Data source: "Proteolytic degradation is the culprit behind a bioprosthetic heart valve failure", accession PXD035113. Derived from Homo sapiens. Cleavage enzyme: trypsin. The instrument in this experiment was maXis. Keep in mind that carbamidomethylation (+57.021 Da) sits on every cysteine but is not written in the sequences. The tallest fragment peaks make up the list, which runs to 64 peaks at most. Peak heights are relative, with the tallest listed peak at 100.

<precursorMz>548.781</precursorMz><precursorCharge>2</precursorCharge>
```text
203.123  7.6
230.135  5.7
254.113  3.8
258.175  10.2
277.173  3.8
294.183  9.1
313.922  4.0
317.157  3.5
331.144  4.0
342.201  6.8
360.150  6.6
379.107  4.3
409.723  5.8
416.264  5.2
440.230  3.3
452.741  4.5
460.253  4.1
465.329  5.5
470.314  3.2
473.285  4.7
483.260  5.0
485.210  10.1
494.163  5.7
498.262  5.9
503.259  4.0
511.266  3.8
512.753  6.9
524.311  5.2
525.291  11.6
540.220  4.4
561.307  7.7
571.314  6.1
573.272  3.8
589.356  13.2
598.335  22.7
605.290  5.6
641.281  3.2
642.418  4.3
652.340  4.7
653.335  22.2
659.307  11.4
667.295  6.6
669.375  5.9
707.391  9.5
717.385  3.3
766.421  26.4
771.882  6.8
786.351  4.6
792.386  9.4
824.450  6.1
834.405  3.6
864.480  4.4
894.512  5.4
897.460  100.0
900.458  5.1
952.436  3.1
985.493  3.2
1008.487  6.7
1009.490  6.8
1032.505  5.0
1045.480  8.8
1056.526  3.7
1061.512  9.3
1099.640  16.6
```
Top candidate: AQMLEVMFK
Confidence: 99%
PTMs: none
Calculated mass: 1095.5457 Da
Share of listed intensity explained: 36%
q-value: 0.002
From protein: Lipopolysaccharide-binding protein (LBP, P18428)
Protein positions: 240-248
Neutral mass: 1095.547 Da
Specificity: one end was not made by the enzyme
Fragment annotation:
* 897.460 = y7
* 766.421 = y6
* 653.335 = y5
* 294.183 = y2
* 342.201 = int(LEV)
* 1009.490 = y8-NH3 iso1
* 1008.487 = y8-NH3
* 786.351 = b7-NH3
* 331.144 = b3
* 573.272 = b5
* 440.230 = y7-H2O^2+